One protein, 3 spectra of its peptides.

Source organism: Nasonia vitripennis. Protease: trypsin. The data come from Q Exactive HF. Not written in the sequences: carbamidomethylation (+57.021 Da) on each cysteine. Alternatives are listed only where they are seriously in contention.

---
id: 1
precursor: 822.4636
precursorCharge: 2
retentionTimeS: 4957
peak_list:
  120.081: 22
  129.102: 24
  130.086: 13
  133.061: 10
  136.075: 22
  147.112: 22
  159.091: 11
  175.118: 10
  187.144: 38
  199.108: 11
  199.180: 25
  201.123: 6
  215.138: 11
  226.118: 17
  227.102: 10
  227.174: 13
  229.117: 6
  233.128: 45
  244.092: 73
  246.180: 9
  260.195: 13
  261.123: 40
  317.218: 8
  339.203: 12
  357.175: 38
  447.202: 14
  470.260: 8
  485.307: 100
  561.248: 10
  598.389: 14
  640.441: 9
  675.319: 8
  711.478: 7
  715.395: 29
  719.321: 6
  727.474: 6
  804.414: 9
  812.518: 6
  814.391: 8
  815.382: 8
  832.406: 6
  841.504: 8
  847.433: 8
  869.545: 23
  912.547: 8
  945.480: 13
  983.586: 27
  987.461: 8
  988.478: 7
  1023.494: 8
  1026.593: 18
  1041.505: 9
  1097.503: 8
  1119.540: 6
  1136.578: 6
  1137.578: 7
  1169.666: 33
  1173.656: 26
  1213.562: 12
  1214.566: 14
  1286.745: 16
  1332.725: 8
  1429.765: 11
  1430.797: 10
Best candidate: TLPYWNGTIIPQLK (very high, 99%)
Fragment ions:
ion	m/z
y1-H2O	129.102
y1-NH3	130.086
Imm-Y	136.075
y1	147.112
Imm-W	159.091
a2	187.144
b2	215.138
y2	260.195
internal IPQ	339.203
internal PYW	447.202
y4	485.307
internal PYWN	561.248
y5	598.389
y6	711.478
y12^2	715.395
y7	812.518
b7-H2O	814.391
b7-NH3	815.382
b7	832.406
y8	869.545
y9	983.586
y10	1169.666
y11	1332.725
y12	1429.765

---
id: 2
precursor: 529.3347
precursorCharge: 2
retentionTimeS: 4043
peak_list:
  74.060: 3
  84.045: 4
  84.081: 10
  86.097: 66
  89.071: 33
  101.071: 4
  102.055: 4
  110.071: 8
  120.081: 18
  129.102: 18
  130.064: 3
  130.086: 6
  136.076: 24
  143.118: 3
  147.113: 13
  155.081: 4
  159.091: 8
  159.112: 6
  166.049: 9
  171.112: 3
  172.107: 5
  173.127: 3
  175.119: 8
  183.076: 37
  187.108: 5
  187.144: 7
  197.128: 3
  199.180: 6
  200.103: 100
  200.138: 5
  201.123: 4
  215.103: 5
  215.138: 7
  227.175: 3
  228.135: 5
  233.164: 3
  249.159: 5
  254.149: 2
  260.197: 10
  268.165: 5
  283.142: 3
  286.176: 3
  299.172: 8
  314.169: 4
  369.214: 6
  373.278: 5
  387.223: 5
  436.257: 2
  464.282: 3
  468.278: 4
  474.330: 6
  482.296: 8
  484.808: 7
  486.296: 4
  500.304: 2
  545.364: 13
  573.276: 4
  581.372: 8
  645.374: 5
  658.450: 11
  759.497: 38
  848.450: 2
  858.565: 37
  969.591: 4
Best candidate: AQVTLATILK (very high, 99%)
Fragment ions:
ion	m/z
Imm-T	74.060
Imm-Q-NH3	84.045
Imm-K-NH3	84.081
Imm-L/I	86.097
Imm-Q	101.071
y1-H2O	129.102
y1-NH3	130.086
y1	147.113
a2	172.107
internal VT-CO	173.127
b2-NH3	183.076
internal TL-CO	187.144
internal TL-H2O	197.128
internal IL-CO	199.180
b2	200.103
internal QV-CO	200.138
internal VT	201.123
internal TL	215.138
internal IL	227.175
internal QV	228.135
y2	260.197
internal TLA-H2O	268.165
internal TLA	286.176
b3	299.172
y3	373.278
internal TLAT	387.223
y4	474.330
y9-H2O^2	484.808
y5	545.364
y6	658.450
y7	759.497
y8	858.565
y9-NH3	969.591

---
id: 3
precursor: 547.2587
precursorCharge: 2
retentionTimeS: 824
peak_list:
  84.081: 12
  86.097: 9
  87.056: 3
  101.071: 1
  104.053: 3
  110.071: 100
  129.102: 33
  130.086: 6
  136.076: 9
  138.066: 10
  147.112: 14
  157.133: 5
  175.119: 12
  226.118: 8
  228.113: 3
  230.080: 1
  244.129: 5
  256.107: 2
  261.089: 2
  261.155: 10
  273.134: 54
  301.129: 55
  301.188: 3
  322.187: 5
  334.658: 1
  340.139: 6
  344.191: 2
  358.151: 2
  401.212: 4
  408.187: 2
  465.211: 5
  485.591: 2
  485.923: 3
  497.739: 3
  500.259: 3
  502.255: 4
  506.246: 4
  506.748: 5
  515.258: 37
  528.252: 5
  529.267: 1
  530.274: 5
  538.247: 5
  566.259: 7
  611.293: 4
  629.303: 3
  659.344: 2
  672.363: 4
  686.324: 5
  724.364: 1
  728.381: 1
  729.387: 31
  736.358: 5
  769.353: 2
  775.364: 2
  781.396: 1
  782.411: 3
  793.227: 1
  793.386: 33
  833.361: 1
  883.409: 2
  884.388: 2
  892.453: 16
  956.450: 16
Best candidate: HYGGLTGM[Oxidation]NK (very high, 99%)
Fragment ions:
ion	m/z
Imm-K-NH3	84.081
Imm-L/I	86.097
Imm-N	87.056
Imm-M	104.053
Imm-H	110.071
y1-H2O	129.102
y1-NH3	130.086
Imm-Y	136.076
y1	147.112
y2-NH3	244.129
y2	261.155
a2	273.134
b2	301.129
b7-H2O^2	334.658
b3-H2O	340.139
y3-CH4SO	344.191
b3	358.151
y4-CH4SO	401.212
y3	408.187
y4	465.211
a5	500.259
p-CH4SO^2	515.258
b5	528.252
p-H2O^2	538.247
y5	566.259
b6-H2O	611.293
b6	629.303
y7-CH4SO	672.363
b7	686.324
y8-CH4SO	729.387
y7	736.358
y8	793.386
b8	833.361
b9-CH4SO	883.409
y9-CH4SO	892.453
y9	956.450

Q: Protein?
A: Phosphoglycerate mutase (A0A7M7G4Q8).

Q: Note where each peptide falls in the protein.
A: AQVTLATILK (63-72), HYGGLTGMNK (91-100), TLPYWNGTIIPQLK (164-177).

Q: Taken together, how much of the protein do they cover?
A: A total of 34 of 254 residues (13%).